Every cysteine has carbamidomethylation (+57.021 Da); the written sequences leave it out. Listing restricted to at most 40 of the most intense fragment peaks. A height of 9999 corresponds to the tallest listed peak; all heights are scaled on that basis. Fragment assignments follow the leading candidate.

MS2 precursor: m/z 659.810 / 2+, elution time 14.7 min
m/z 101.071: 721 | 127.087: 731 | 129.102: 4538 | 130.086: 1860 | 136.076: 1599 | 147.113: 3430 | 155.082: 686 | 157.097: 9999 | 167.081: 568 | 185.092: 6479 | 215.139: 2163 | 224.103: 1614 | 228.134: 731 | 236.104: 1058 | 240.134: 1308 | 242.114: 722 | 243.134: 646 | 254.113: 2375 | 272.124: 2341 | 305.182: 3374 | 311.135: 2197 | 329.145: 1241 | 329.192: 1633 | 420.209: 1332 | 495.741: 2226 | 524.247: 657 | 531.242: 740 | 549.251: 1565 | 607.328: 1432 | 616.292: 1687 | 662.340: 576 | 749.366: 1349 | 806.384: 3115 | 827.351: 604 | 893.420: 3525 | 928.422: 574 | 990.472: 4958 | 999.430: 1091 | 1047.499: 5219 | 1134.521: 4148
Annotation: a2 = 157.097; b2 = 185.092; y11 = 1047.499; y10 = 990.472; y1-18 = 129.102; y12 = 1134.521; y9 = 893.420; y1 = 147.113; y3 = 305.182; y8 = 806.384; b3-18 = 254.113; b3 = 272.124; y10^2 = 495.741; b4-18 = 311.135; internal LE-28 = 215.139; y1-17 = 130.086; y13^2 = 616.292; internal PSG-18 = 224.103; y5 = 549.251; y7 = 749.366; y4 = 420.209; b4 = 329.145; y5-18 = 531.242; internal GP-28 = 127.087; internal PSG = 242.114; internal GP = 155.082; y11^2 = 524.247; internal LE = 243.134; y6 = 662.340; b2-18 = 167.081
Potential peptides: {"SPSGPSGSLEN(+0.98)GTK": 0.99}
Chemical formula: C53H87N15O24; Calculated monoisotopic mass: 1317.6048 Da; Matched intensity: 88%; Cleavages seen: 12 of 13; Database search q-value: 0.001; Species: Homo sapiens

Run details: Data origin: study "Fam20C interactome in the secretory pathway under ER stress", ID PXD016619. Sampled organism(s): Homo sapiens. Protease: trypsin. Instrument = Q Exactive; fragmentation = HCD.